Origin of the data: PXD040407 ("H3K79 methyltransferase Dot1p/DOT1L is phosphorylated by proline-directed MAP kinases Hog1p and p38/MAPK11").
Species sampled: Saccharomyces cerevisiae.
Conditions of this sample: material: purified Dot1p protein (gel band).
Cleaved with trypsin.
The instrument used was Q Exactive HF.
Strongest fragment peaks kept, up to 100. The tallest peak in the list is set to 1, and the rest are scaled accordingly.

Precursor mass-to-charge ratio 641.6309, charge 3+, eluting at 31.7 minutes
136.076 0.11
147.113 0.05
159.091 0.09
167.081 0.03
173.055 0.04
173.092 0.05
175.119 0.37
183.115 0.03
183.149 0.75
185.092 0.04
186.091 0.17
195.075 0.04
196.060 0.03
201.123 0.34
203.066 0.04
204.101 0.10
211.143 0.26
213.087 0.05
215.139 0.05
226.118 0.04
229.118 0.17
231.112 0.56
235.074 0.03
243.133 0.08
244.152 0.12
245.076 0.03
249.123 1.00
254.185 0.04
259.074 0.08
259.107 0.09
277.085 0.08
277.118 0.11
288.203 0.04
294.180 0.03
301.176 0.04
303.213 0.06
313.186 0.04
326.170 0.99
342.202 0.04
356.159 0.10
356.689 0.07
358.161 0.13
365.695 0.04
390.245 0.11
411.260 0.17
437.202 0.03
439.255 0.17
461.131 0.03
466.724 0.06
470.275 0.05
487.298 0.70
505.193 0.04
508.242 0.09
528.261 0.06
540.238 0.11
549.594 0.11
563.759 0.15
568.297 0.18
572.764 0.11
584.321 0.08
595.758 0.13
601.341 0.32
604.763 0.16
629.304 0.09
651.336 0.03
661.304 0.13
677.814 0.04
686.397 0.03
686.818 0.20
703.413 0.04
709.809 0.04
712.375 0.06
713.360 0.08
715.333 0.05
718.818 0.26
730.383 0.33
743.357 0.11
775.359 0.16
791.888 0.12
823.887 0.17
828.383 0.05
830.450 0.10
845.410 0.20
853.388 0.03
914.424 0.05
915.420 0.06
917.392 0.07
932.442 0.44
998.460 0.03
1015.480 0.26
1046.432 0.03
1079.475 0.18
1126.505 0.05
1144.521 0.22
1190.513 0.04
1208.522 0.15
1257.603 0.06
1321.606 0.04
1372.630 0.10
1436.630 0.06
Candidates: {"EFPLDIEM(+15.99)SDENPSKR": "confident, 99%"}
Chemical formula: C81H127N21O31S
Calculated monoisotopic mass: 1921.8728 Da
Explained intensity: 82%
Bonds covered: 14 of 15
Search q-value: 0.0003
From protein: GTPase-activating protein BEM2/IPL2 (BEM2, P39960)
Residues: 1667-1682
Taxon: Saccharomyces cerevisiae
Precursor neutral mass: 1921.871 Da
Stretches of unproven order: E1-F2
Matched peaks:
y1 175.12
y2 303.21
y3 390.25
y4 487.30
y4^2 244.15
y5 601.34
y5^2 301.18
y6 730.38
y6^2 365.70
y7 845.41
y8 932.44
y8^2 466.72
y9 1079.48
y9^2 540.24
y10 1208.52
y10^2 604.76
y11 1321.61
y11^2 661.30
y12 1436.63
y12^2 718.82
y13^2 775.36
y14^2 823.89
y14^3 549.59
b2 277.12
y4-NH3 470.28
y6-H2O 712.38
y6-NH3 713.36
y6-H2O^2 356.69
y7-NH3 828.38
y8-H2O 914.42
y8-NH3 915.42
y9-CH4SO 1015.48
y9-CH4SO^2 508.24
y10-CH4SO 1144.52
y10-H2O 1190.51
y10-CH4SO^2 572.76
y10-H2O^2 595.76
y11-CH4SO 1257.60
y11-CH4SO^2 629.30
y12-CH4SO 1372.63
y12-CH4SO^2 686.82
y12-H2O^2 709.81
y13-CH4SO^2 743.36
y14-CH4SO^2 791.89
b2-H2O 259.11
b3-H2O 356.16
a2 249.12
internal PS-H2O 167.08
internal PL-CO 183.15
internal PS 185.09
internal LD-CO 201.12
internal SD 203.07
internal PL 211.14
internal IE-CO 215.14
internal LD 229.12
internal M(+15.99)S 235.07
internal IE 243.13
internal DE 245.08
internal EM(+15.99)-H2O 259.07
internal EM(+15.99) 277.09
internal PSK 313.19
internal PLD 326.17
internal LDI 342.20
internal DIE 358.16
internal PLDI 439.26
internal DIEM(+15.99) 505.19
internal PLDIE 568.30
internal PLDIEM(+15.99) 715.33